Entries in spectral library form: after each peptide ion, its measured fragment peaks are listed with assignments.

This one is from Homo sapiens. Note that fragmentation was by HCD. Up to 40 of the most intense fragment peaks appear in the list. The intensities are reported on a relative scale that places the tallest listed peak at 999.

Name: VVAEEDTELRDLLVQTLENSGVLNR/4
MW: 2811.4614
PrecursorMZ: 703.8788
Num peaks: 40
171.150 954 a2
175.120 92 y1
187.145 104 internal TL-CO
199.145 581 b2
201.088 109 internal AE
212.104 219 internal QT-H2O
215.140 97 internal TL
228.136 128 internal VQ
230.115 83 internal QT
270.183 122 b3
289.164 147 y2
311.173 160
402.248 413 y3
501.320 139 y4
558.340 680 y5
629.306 284 b11++
643.319 119
645.372 478 y6
671.851 143
685.848 271 b12++
692.855 129
742.391 373 b13++
759.416 927 y7
798.404 115
807.413 84
870.449 146 y8-H2O
871.435 291 y8-NH3
888.459 999 y8
1001.545 214 y9
1059.459 94
1085.566 138 y10-NH3
1102.592 249 y10
1172.548 141
1214.612 86
1257.610 120 b11
1285.637 279
1370.692 139 b12
1384.706 279
1483.773 215 b13
1582.846 140 b14
Certainty: 0.99